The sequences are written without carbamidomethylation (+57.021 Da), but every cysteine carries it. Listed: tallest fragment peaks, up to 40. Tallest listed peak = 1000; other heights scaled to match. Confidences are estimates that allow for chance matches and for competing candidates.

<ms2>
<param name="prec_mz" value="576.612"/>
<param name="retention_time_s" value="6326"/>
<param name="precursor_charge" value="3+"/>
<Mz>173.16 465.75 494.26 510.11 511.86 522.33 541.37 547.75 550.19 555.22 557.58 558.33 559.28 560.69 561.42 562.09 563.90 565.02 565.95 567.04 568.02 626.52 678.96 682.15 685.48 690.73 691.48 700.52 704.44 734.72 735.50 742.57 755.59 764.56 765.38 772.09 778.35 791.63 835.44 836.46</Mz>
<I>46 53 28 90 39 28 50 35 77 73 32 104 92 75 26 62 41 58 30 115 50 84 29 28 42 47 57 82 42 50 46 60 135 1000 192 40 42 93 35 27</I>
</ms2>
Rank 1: SIFEGGATELYYVLK with a calcium ion in place of two protons (+37.947 Da); the site is not settled - 0.40
Marked peaks:
a2	173.16
b9^2	465.75
y12^2	690.73
y13-H2O^2	755.59
y13^2	764.56
b14^2	791.63

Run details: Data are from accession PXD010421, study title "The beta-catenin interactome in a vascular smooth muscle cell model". Taxonomy: Rattus norvegicus. The sample: strain: A10 (ATCC CRL-1476); material: aortic vascular smooth muscle cells; medium: high glucose DMEM with 10% fetal bovine serum; treatment: anti-beta-catenin antibody pull-down; extract: immunoprecipitate eluate. The enzyme used for digestion was trypsin. The measurements used LTQ Orbitrap Elite as the mass spectrometer and CID for fragmentation. MS2 resolution: low (0.5 m/z tolerance).